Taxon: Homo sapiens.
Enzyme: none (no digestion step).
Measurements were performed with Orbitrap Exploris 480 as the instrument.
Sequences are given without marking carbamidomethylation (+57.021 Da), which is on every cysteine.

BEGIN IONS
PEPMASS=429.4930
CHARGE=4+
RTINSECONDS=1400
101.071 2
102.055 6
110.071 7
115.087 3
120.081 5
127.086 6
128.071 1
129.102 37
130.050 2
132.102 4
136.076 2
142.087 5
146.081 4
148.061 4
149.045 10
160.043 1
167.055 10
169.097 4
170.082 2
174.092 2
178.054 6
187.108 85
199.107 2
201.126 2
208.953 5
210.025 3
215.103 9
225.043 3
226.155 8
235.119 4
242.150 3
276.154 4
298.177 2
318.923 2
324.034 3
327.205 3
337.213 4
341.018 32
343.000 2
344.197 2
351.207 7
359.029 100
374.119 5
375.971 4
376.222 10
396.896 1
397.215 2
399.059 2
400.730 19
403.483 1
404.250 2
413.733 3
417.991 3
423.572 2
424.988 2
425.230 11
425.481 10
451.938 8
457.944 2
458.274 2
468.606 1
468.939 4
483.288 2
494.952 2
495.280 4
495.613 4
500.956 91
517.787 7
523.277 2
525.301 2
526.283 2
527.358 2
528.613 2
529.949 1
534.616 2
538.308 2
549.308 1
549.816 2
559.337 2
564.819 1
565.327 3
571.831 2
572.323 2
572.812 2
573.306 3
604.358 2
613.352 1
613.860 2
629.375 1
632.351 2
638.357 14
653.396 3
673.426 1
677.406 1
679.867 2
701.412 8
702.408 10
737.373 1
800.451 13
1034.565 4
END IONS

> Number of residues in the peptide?
15 residues in total.

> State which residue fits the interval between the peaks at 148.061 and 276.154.
The observed gap, 128.093, agrees with the residue mass of lysine (K), 128.095.

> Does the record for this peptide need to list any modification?
No.

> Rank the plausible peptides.
DVPKLQPHPGLEKKE, 99%

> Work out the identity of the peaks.
y1 (148.061) | y2 (276.154) | y3 (404.250) | y7 (800.451) | y7 2+ (400.730) | y9 (1034.565) | y9 2+ (517.787) | y11 2+ (638.357) | y12 2+ (702.408) | y12 3+ (468.606) | y13 3+ (500.956) | y13 4+ (375.971) | b2 (215.103) | y1-H2O (130.050) | y10-H2O 2+ (572.812) | y10-NH3 2+ (573.306) | b10-H2O 2+ (526.283) | a2 (187.108) | p-H2O 4+ (424.988) | p 3+ (572.323) | int. PK (226.155) | int. PH (235.119) | int. LQ (242.150) | int. PGLEK (525.301) | int. PGLEKK (653.396) | int. PKLQPH (701.412) | imm Q (101.071) | imm E (102.055) | imm H (110.071)